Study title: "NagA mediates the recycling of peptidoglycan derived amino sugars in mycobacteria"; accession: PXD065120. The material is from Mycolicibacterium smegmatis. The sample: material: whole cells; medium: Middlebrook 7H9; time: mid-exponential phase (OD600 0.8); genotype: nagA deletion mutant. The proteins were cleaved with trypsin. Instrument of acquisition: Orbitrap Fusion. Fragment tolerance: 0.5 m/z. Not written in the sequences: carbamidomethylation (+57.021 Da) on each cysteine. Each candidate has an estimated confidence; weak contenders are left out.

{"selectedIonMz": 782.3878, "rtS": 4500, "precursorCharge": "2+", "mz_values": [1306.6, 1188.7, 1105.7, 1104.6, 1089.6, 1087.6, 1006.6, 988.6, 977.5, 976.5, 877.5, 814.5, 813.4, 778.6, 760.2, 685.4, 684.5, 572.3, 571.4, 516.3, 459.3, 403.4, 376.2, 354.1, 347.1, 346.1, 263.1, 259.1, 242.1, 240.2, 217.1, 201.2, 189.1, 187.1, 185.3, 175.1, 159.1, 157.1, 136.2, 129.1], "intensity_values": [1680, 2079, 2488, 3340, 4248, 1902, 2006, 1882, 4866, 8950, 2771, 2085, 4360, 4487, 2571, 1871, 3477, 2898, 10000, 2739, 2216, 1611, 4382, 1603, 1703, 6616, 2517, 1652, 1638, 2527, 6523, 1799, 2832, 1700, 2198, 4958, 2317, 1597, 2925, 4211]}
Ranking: {"M(+15.99)DLVTLDDISGAAAR": 0.90, "SEELQYELPGLER isolated at M+1": 0.05}
More than one peptide fits the precursor and some of the fragments.
Chemical formula: C64H110N18O25S
Calculated monoisotopic mass: 1562.7610 Da
Error: +0.0 ppm
Explained intensity: 17%
Cleavages seen: 5 of 14
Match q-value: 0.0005
Source protein: threonine ammonia-lyase (MSMEG_3532, A0QY48)
Precursor neutral mass: 1562.761 Da
Order taken from the database: M1-D2, L6-A14
Assigned peaks for the leading candidate: 175.1 is y1, 988.6 is y10, 1089.6 is y11, 1188.7 is y12, 263.1 is b2, 376.2 is b3, 157.1 is y1-18